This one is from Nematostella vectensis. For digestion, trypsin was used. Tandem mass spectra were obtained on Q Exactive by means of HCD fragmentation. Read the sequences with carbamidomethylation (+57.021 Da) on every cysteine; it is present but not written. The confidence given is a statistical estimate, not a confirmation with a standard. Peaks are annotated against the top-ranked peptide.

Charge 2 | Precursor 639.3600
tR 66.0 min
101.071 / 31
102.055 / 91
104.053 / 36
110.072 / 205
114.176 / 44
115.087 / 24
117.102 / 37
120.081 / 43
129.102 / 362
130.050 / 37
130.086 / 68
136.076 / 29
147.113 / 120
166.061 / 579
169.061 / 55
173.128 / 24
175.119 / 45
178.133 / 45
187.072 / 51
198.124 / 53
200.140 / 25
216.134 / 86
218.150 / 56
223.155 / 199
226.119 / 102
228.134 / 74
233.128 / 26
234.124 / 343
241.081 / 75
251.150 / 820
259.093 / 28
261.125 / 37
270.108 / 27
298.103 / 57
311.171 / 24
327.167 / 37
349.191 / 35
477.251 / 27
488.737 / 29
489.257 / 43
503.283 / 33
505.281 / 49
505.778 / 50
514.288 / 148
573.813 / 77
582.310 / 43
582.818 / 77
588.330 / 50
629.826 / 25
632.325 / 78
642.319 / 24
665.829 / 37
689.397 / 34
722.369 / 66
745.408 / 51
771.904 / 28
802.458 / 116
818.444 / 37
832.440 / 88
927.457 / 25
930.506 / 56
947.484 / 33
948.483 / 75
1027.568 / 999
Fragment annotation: {"immonium Q": 101.071, "immonium H": 110.072, "y1": 175.119, "internal PQ-CO": 198.124, "a2": 223.155, "internal PQ": 226.119, "internal VAG": 228.134, "b2": 251.150, "internal PQT": 327.167, "y4": 489.257, "y9-H2O(2+)": 505.281, "y9-NH3(2+)": 505.778, "y9(2+)": 514.288, "y10-H2O(2+)": 573.813, "y10(2+)": 582.818, "y5": 588.330, "y7": 802.458, "y9": 1027.568}
Proposed sequence: IHPQTIVAGWR (confidence 99%)
Mods: none
Chemical formula: C59H92N18O14
Monoisotopic mass: 1276.7040 Da
Intensity explained: 49%
Bonds covered: 6 of 10
Observed mass: 1276.705 Da
Residues the ladder does not order: P3-Q4, T5-I6, A8-W10